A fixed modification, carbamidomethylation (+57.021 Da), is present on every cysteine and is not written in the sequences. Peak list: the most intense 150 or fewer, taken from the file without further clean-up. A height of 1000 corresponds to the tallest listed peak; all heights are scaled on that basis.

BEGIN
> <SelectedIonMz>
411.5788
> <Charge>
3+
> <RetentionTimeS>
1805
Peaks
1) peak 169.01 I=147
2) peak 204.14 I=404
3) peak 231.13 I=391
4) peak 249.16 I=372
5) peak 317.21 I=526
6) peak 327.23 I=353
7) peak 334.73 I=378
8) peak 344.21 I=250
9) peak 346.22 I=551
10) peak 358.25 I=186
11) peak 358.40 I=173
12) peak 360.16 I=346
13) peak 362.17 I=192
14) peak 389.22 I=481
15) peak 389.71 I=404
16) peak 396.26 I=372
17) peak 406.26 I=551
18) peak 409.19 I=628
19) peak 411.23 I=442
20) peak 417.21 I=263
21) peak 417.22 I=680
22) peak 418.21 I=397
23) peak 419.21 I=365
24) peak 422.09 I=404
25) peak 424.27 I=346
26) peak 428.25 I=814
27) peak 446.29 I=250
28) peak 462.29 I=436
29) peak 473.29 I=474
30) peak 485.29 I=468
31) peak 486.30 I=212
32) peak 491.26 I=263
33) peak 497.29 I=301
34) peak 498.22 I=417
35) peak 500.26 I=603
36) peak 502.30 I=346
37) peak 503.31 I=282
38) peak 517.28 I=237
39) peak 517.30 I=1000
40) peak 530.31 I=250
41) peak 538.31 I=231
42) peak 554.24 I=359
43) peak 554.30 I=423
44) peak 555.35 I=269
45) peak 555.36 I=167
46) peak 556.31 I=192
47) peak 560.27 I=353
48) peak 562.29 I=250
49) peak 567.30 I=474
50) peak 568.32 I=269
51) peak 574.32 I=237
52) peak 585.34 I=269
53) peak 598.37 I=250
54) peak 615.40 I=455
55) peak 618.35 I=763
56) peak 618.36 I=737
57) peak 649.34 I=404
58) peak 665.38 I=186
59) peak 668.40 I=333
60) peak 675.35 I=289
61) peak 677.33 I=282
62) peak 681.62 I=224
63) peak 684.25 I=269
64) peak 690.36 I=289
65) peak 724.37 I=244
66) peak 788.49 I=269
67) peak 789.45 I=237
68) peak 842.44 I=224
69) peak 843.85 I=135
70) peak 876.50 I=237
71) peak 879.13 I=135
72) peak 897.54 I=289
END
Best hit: IKPYLTAEGIK, 90%
Elemental formula: C58H97N13O16
Calculated monoisotopic mass: 1231.7176 Da
Precursor mass error: -2.5 ppm
Bond coverage: 4 of 10
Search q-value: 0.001
Protein match: DUF3109 family protein (D1631_06495, A0A3M7TDM1)
Protein's organism: Chryseobacterium nematophagum
Residues the ladder does not order: I1-Y4, A7-E8, G9-K11
Peak annotations:
mz,ion
517.30,y5
428.25,y4-H2O
618.35,y6
317.21,y3
502.30,b4
598.37,b5-NH3
876.50,y8-H2O

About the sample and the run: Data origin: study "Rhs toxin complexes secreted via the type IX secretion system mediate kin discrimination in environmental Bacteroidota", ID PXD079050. Biological source: Chryseobacterium nematophagum. The sample: material: culture supernatant (secreted proteins); time: overnight culture; extract: TCA precipitation. Enzyme used for proteolysis: trypsin. The measurements were made on timsTOF HT.